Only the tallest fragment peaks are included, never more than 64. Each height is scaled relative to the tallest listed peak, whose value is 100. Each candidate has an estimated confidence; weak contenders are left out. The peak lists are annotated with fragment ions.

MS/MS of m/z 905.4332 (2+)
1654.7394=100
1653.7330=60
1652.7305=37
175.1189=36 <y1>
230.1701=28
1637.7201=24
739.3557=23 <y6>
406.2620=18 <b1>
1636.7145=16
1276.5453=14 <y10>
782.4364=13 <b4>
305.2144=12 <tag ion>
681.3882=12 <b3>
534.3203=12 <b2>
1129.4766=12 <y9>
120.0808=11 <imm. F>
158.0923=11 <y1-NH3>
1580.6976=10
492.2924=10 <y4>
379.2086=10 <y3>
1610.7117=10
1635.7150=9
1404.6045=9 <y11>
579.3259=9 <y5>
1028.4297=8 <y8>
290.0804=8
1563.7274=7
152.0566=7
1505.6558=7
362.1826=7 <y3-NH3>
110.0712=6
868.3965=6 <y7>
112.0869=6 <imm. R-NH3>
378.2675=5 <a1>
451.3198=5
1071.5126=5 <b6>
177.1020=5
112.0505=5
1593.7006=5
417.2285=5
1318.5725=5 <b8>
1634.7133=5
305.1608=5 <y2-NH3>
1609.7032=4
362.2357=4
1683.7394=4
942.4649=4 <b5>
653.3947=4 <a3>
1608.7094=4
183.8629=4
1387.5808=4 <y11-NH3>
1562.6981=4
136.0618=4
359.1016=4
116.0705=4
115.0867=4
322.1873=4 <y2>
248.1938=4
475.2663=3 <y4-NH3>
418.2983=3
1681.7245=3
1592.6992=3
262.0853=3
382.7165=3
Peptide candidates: {"[+304.2071]-TQFTC[+57.0215]EC[+57.0215]SIGFR": 0.99}
PTMs: a TMTpro tag on the N-terminus, carbamidomethylation on C5 and carbamidomethylation on C7
Molecular formula: C71[13C]7H121N19[15N]2O24S2
Calculated monoisotopic mass: 1808.8510 Da
Precursor mass error: +0.5 ppm
Share of listed intensity explained: 40%
Bond coverage: 11 of 11
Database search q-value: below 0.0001
Organism: Homo sapiens
Neutral mass: 1808.852 Da
Order taken from the database: none

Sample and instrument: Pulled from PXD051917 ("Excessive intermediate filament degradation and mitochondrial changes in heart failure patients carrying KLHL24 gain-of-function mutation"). The sample under study is from Homo sapiens. Proteins were cut into peptides with trypsin. Instrument and fragmentation method: Orbitrap Exploris 480, HCD.